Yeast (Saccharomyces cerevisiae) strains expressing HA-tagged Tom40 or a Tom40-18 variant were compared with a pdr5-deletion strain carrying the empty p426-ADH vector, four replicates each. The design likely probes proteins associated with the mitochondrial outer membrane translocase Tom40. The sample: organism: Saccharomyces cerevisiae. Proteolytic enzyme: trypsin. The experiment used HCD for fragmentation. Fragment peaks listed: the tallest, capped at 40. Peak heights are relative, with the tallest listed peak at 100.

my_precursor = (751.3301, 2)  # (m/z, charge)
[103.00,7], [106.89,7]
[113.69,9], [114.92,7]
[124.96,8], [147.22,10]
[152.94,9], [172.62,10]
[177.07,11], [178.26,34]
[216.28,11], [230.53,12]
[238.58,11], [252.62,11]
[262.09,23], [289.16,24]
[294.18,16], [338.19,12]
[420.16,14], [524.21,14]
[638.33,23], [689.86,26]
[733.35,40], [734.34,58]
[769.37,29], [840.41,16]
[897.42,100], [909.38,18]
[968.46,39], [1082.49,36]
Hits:
1) SANM[Oxidation]NAGAMNSVYR: near certain
PTMs: oxidation on M4 | Molecular formula: C59H96N20O22S2 | Calculated mass: 1500.6449 Da | Bond coverage: 7 of 13 | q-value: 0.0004 | Neutral mass: 1500.646 Da
Assignments:
897.42  y(8)
968.46  y(9)
1082.49  y(10)
769.37  y(6)
638.33  y(5)
262.09  int. NM[Oxidation]
840.41  y(7)
420.16  b(4)
338.19  y(2)